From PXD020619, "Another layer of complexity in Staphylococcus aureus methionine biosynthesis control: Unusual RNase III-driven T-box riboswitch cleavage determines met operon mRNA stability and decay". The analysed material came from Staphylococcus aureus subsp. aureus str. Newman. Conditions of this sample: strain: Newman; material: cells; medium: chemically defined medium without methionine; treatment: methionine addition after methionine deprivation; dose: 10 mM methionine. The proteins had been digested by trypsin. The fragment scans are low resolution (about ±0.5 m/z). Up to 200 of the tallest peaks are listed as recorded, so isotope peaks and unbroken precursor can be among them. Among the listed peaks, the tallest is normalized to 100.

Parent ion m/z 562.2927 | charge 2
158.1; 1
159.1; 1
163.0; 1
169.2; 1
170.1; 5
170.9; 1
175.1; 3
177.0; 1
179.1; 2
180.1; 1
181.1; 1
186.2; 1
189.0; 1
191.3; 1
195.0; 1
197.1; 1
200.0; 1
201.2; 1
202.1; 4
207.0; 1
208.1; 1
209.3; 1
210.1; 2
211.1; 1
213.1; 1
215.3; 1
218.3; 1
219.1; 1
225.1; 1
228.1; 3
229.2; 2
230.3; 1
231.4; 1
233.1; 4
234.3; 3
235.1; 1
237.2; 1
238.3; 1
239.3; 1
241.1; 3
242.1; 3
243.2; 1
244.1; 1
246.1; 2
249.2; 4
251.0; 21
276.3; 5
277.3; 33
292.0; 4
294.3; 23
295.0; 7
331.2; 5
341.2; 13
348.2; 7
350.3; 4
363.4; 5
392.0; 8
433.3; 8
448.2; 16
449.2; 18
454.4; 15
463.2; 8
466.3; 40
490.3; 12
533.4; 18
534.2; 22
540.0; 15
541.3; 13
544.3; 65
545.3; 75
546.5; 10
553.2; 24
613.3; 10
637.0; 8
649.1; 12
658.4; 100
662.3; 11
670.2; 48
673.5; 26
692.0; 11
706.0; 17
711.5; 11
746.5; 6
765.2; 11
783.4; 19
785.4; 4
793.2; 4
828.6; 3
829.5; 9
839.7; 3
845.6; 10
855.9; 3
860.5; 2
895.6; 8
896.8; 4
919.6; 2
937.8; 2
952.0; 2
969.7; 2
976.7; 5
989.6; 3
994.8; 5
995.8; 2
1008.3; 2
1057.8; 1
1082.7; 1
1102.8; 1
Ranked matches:
#1 VQLIGFGNFE | 99%
PTMs: none
Formula: C53H78N12O15
Precursor error: -0.1 ppm
Bonds covered: 7 of 9
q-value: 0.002
Taxon: Staphylococcus aureus
Order taken from the database: V1-Q2, G7-N8
Annotation: 658.4 [b6] | 670.2 [y6] | 466.3 [y4] | 553.2 [precursor-H2O++] | 783.4 [y7] | 449.2 [y4-NH3] | 448.2 [y4-H2O] | 454.4 [b4] | 341.2 [b3] | 613.3 [y5] | 829.5 [b8] | 976.7 [b9] | 228.1 [b2]